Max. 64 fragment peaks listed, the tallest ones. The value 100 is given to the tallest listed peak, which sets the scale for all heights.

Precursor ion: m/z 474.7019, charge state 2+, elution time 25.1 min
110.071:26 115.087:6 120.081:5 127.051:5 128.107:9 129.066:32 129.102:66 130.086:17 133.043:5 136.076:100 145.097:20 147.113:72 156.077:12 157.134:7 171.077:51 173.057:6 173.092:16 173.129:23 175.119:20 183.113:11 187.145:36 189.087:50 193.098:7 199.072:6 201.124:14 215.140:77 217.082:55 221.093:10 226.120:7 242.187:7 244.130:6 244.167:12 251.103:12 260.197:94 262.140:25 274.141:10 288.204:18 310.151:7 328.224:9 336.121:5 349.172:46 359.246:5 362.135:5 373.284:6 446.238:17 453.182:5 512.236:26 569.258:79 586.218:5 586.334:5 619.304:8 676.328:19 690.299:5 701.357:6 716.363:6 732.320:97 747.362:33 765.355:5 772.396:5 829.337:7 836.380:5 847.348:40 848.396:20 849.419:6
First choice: TDYGYSDK
Confidence in the match: secure, 99%
Formula: C41H57N9O17
Intensity explained: 51%
Bond coverage: 7 of 7
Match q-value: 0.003
From protein: Dipeptidase (dpep1, F1QFU9)
Neutral mass: 947.389 Da
Residues whose order the peaks leave open: none
Fragment ions:
y1	147.113
y2	262.140
y3	349.172
y4	512.236
y5	569.258
y6	732.320
y7	847.348
b2	217.082
y1-H2O	129.102
y1-NH3	130.086
y2-H2O	244.130
y7-H2O	829.337
b2-H2O	199.072
b3-H2O	362.135
a2	189.087
int YG-CO	193.098
int YG	221.093
int YS	251.103
int DYG	336.121
imm. Y	136.076

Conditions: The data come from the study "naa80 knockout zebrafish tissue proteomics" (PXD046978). This one is from Danio rerio. Tissue lysis in NP-40 buffer, reduction/alkylation, protein aggregation capture on magnetic beads, trypsin/LysC digestion, C18 desalting; nanoLC 50 cm C18, 195 min gradient, Orbitrap Exploris 480 DDA Top15 HCD. Conditions of this sample: material: gut; genotype: wild type. Protease: trypsin. Acquisition: HCD on Orbitrap Exploris 480.